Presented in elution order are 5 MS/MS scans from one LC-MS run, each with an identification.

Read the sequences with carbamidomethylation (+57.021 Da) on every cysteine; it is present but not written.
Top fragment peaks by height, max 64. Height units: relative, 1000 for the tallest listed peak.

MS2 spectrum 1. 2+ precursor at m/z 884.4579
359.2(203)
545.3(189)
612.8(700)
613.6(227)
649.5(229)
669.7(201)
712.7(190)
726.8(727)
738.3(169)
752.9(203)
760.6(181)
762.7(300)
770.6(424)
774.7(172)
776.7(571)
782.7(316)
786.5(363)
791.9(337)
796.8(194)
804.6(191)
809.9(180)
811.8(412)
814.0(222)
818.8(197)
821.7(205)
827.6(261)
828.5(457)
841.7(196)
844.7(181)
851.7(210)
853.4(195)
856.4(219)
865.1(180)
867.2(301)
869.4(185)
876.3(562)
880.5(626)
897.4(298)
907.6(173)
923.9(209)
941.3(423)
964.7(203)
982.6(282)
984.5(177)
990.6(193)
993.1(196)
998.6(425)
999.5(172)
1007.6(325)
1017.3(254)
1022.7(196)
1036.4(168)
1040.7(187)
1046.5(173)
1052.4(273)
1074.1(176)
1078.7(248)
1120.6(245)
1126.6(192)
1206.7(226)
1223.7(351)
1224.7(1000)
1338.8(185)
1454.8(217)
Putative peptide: SVQDDPKIVHSMNVAK
Certainty: confident, 99%
PTMs: none; Share of listed intensity explained: 24%
Fragment annotation: 545.3 b5, 612.8 y11^2, 649.5 y6, 770.6 b7, 786.5 y7, 811.8 b15^2, 964.7 b9-18, 982.6 b9, 998.6 y9, 999.5 y9 isotope, 1126.6 y10, 1206.7 b11, 1223.7 y11, 1338.8 y12

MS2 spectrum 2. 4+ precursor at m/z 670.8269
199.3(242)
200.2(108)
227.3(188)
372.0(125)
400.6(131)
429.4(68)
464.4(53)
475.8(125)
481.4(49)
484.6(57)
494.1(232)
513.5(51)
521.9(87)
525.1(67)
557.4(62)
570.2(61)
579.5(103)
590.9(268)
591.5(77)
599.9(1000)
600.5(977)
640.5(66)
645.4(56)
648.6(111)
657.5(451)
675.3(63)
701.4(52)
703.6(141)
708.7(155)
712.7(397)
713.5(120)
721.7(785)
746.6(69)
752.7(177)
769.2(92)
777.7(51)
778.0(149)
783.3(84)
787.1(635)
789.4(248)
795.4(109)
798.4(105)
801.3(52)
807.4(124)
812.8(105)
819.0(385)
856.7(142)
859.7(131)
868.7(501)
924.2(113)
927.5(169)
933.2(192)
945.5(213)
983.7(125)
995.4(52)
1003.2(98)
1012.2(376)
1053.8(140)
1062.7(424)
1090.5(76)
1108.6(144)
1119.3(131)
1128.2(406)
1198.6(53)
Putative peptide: ILAQMTGTEYMQDPDEDALRRAR
Certainty: confident, 99%
PTMs: none; Share of listed intensity explained: 64%
Fragment annotation: 199.3 a2, 227.3 b2, 372.0 y6^2, 429.4 y7^2, 481.4 y12^3, 494.1 y8^2, 525.1 y13^3, 557.4 b5, 579.5 y14^3, 599.9 y10^2, 657.5 y11^2, 721.7 y12^2, 752.7 y19^3, 778.0 y13-18^2, 787.1 y13^2, 795.4 y20^3, 798.4 b8-18, 819.0 y21^3, 856.7 y22^3, 868.7 y14^2, 927.5 b9-18, 933.2 y15^2, 945.5 b9, 983.7 y16^2, 1012.2 y17^2, 1062.7 y18^2, 1090.5 b10-18, 1108.6 b10, 1119.3 y19-18^2, 1128.2 y19^2, 1198.6 y10

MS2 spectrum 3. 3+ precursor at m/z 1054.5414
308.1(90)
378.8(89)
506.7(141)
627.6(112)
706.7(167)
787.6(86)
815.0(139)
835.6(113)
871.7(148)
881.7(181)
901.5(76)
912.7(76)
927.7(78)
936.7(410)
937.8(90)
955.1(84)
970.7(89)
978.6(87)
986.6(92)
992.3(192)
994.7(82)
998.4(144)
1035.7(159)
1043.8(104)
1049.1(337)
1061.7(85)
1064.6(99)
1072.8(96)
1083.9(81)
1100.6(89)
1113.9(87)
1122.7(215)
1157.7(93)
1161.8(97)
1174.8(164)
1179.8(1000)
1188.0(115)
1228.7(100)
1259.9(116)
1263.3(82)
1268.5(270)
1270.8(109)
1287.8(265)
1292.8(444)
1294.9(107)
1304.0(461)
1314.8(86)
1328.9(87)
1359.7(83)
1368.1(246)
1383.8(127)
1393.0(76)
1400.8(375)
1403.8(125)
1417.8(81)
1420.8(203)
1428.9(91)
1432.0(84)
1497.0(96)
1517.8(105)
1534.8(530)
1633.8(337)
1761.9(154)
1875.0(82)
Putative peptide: AVEQKACNCLLLKVNQIGSVTESIQACK
Certainty: confident, 99%
PTMs: only the fixed ones; Share of listed intensity explained: 76%
Fragment annotation: 627.6 b6, 706.7 y6, 787.6 b7, 835.6 y7, 871.7 b15^2, 881.7 y16^2, 901.5 b8, 936.7 y8, 937.8 y8 isotope, 955.1 y25^3, 992.3 b17^2, 994.7 y18^2, 1035.7 y9, 1061.7 b9, 1064.6 b19^2, 1113.9 b20^2, 1122.7 y10, 1157.7 b10-17, 1161.8 y11-18, 1174.8 b10, 1179.8 y11, 1228.7 b22^2, 1263.3 b23-18^2, 1268.5 y22^2, 1270.8 b11-17, 1287.8 b11, 1292.8 y12, 1294.9 y23-18^2, 1304.0 y23^2, 1328.9 b24^2, 1368.1 y24^2, 1383.8 b12-17 or b25-18^2, 1393.0 b25^2, 1400.8 b12, 1403.8 y13-17, 1420.8 y13, 1432.0 y25^2, 1534.8 y14, 1633.8 y15, 1761.9 y16, 1875.0 y17

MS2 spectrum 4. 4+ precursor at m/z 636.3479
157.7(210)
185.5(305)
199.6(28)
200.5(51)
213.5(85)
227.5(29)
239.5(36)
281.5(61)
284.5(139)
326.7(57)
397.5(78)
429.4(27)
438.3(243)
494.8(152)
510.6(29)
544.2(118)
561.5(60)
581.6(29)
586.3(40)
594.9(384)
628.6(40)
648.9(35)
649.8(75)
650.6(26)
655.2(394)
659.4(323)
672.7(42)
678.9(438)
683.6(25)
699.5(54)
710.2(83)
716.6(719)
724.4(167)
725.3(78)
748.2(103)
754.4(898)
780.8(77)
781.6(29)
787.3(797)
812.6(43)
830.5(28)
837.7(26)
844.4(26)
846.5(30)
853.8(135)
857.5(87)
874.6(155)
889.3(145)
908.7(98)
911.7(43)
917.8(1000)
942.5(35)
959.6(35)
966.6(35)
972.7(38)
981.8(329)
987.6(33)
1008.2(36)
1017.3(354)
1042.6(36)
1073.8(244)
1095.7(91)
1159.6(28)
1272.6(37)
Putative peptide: ALVILAKGAEEMETVIPTDVMRR
Certainty: confident, 99%
PTMs: none; Share of listed intensity explained: 39%
Fragment annotation: 185.5 b2, 281.5 y4^2, 284.5 b3, 397.5 b4, 510.6 b5, 544.2 y9^2, 561.5 y4, 581.6 b6, 724.4 y12^2, 748.2 y20-18^3, 837.7 b9, 853.8 y14^2, 857.5 y7-17, 874.6 y7, 889.3 y15^2, 908.7 y16-18^2, 917.8 y16^2, 966.6 b10, 981.8 y17^2, 987.6 y8, 1017.3 y18^2, 1073.8 y19^2, 1095.7 b11

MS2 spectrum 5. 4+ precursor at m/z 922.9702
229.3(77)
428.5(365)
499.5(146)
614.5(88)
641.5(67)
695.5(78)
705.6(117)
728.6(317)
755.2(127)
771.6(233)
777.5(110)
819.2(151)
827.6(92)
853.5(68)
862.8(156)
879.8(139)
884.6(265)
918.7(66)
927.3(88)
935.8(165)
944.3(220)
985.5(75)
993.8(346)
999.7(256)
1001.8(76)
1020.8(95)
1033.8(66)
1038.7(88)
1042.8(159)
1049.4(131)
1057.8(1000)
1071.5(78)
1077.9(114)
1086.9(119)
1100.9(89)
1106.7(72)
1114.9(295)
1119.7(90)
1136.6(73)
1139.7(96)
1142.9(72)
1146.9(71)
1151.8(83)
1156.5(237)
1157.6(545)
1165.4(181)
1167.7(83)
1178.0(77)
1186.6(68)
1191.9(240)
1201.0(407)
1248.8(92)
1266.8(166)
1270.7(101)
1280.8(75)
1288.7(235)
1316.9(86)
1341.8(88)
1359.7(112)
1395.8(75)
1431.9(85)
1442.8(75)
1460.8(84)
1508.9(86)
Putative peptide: VEPTHKSKIVEFLQSFDEITAMTGDGVNDAPALK via the M+1 peak
Certainty: probable, 90%
PTMs: none; Share of listed intensity explained: 71%
Fragment annotation: 229.3 b2, 428.5 y4, 499.5 y5, 614.5 y6, 728.6 y7, 755.2 b13^2, 777.5 b20^3, 819.2 b14^2, 827.6 y8, 862.8 b15^2, 884.6 y9, 918.7 p-18^4, 993.8 b17^2, 999.7 y10, 1020.8 b9, 1038.7 y11-18, 1049.4 b18-18^2, 1057.8 b18^2, 1114.9 b19^2, 1119.7 b10, 1139.7 y12-18, 1156.5 b20-18^2, 1157.6 y12, 1165.4 b20^2, 1191.9 b21-18^2, 1201.0 b21^2, 1248.8 b11, 1270.7 y13-18, 1288.7 y13, 1316.9 b23^2, 1341.8 y14-18, 1359.7 y14, 1395.8 b12, 1442.8 y15-18, 1460.8 y15, 1508.9 b13

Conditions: Derived from Pogona vitticeps. Protein cleavage by trypsin. The data come from Orbitrap Fusion Lumos. Expect fragment mass errors of up to 0.5 m/z.